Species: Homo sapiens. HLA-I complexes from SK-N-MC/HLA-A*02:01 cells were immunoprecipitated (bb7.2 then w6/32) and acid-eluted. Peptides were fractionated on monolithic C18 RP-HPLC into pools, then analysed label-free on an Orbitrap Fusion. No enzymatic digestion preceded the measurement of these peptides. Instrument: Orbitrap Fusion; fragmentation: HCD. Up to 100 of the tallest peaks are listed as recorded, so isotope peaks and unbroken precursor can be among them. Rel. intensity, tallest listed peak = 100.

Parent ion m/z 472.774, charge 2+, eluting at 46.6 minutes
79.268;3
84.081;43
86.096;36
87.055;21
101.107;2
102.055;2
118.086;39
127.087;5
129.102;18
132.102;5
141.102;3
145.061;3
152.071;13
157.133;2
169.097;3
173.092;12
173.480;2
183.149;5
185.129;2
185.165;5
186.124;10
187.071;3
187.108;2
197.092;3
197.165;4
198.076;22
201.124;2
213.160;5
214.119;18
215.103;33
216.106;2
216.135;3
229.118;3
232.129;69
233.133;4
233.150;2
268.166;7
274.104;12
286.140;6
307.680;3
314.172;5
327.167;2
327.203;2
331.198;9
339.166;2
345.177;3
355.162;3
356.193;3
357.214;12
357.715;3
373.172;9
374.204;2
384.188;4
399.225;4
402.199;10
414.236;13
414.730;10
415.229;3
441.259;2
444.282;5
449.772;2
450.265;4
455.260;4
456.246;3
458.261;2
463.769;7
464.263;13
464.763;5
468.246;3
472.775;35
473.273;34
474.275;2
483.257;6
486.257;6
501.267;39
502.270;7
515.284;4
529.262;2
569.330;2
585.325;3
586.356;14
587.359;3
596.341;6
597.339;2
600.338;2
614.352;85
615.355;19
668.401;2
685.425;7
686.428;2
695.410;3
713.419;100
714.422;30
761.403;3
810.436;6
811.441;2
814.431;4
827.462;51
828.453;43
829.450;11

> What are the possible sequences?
{"KSGEVLVNV": 0.98}

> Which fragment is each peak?
118.086: y1
232.129: y2
331.198: y3
444.282: y4
216.135: b2
402.199: b4
501.267: b5
614.352: b6
307.680: b6²⁺
713.419: b7
357.214: b7²⁺
827.462: b8
414.236: b8²⁺
214.119: y2-H2O
215.103: y2-NH3
314.172: y3-NH3
384.188: b4-H2O
483.257: b5-H2O
596.341: b6-H2O
695.410: b7-H2O
810.436: b8-NH3
101.107: a1
374.204: a4
473.273: a5
586.356: a6
685.425: a7
463.769: precursor-H2O²⁺
464.263: precursor-NH3²⁺
472.775: precursor²⁺
145.061: int(SG)
185.165: int(VL-CO)
187.071: int(GE)
201.124: int(EV-CO)
213.160: int(VL)
229.118: int(EV)
274.104: int(SGE)
286.140: int(GEV)
327.203: int(LVN)
373.172: int(SGEV)
399.225: int(GEVL)
84.081: immonium K-NH3
86.096: immonium L/I
87.055: immonium N
102.055: immonium E
216.106: y2-NH3 M+1
233.133: y2 M+1
357.715: b7²⁺ M+1
464.763: precursor-NH3²⁺ M+1
474.275: a5 M+1
502.270: b5 M+1
587.359: a6 M+1
597.339: b6-H2O M+1
615.355: b6 M+1
686.428: a7 M+1
714.422: b7 M+1
811.441: b8-NH3 M+1